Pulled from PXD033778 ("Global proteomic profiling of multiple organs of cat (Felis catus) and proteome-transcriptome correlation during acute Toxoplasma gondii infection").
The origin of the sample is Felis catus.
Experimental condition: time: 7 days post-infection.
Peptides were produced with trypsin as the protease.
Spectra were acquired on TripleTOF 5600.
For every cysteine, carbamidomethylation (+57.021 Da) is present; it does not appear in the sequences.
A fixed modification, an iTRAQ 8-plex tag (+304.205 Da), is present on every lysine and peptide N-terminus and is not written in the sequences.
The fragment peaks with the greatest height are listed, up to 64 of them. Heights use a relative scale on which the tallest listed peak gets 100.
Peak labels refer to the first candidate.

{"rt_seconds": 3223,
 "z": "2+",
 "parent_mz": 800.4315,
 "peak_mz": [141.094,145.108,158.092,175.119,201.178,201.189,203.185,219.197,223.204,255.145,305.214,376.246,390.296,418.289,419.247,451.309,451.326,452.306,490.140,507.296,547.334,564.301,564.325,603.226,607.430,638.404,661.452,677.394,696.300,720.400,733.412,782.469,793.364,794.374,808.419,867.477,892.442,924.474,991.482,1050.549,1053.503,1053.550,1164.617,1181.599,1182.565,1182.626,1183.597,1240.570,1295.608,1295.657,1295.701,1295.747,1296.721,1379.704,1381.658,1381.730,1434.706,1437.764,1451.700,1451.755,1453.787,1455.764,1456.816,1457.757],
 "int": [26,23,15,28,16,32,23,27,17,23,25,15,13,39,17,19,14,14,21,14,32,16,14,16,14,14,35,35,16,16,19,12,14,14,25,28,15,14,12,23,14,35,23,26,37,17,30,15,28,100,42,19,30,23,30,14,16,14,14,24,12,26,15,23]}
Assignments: 175.12 y1 +R | 419.25 y3 +FP | 720.40 y6 +STL | 867.48 y7 +F | 1053.55 y8 +W | 418.29 b1 +L | 547.33 b2 +E | 733.41 b3 +W | 158.09 y1-NH3 | 255.15 y2-NH3 | 1050.55 b6-H2O | 390.30 a1 | 305.21 intact tag
Best candidate: LEWFSTLFPR [99%]
Formula: C71[13C]7H114N17[15N]O18 | Calculated monoisotopic mass: 1598.8764 Da | Error: -17.4 ppm | Explained intensity: 22% | Bonds covered: 6 of 9 | Taxon: Felis catus | Measured neutral mass: 1598.848 Da | Order taken from the database: S5-L7, F8-P9